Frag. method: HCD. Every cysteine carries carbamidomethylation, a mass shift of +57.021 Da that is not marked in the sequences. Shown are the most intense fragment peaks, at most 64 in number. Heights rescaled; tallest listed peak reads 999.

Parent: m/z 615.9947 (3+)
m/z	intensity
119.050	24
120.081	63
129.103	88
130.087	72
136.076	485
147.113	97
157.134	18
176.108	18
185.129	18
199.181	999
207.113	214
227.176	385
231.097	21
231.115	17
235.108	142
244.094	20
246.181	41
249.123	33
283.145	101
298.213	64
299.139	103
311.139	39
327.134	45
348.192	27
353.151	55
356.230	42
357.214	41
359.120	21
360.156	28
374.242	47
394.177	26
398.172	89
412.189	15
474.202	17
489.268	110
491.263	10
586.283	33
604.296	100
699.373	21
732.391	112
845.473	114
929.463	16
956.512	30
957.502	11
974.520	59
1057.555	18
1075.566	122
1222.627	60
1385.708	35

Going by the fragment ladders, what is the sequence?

Precursor (3+) at m/z 615.9947: neutral mass 1844.962 Da.

With water plus a proton (19.018) as the starting point, the y ladder from the C-terminus reads:
y1 147.113: +128.095 = K
y2 246.181: +99.068 = V
y3 374.242: +128.061 = Q
y4 489.268: +115.026 = D
y5 604.296: +115.028 = D
y6 732.391: +128.095 = K
y7 845.473: +113.082 = L/I
y8 974.520: +129.047 = E
y9 1075.566: +101.046 = T
y10 1222.627: +147.061 = F
y11 1385.708: +163.081 = Y
Step from the last y ion to MH+: 460.26 = a gap, left open

b ladder, starting at 1.007 for a proton, read from the N-terminus:
b2 227.176: +226.169 = a gap consistent with L/I + L/I
b3 298.213: +71.037 = A

Given the precursor mass, the b ion at 298.213 and the y ion at 1385.708 break bonds that are 163.06 apart: Y

These singly charged ions give only part of the sequence: [gap 226.169]AYYFTELKDDQVK. I and L are not distinguished.

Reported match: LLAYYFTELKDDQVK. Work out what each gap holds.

226.169 Da is LL, whose residues add up to 226.168.
The whole peptide comes to 1844.956 Da, against 1844.962 measured.

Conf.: 99%
Ion assignments: 147.113: y1, 246.181: y2, 374.242: y3, 489.268: y4, 604.296: y5, 732.391: y6, 845.473: y7, 974.520: y8, 1075.566: y9, 1222.627: y10, 1385.708: y11, 227.176: b2, 298.213: b3, 129.103: y1-H2O, 130.087: y1-NH3, 356.230: y3-H2O, 357.214: y3-NH3, 586.283: y5-H2O, 956.512: y8-H2O, 957.502: y8-NH3, 1057.555: y9-H2O, 199.181: a2, 157.134: internal LA-CO, 185.129: internal LA, 207.113: internal AY-CO, 231.097: internal TE, 231.115: internal FT-H2O, 235.108: internal AY, 244.094: internal DQ, 249.123: internal FT, 283.145: internal YF-CO, 299.139: internal YY-CO, 311.139: internal YF, 327.134: internal YY, 348.192: internal LAY, 359.120: internal DDQ, 394.177: internal YFT-H2O, 398.172: internal AYY, 412.189: internal YFT, 474.202: internal YYF, 120.081: imm F, 136.076: imm Y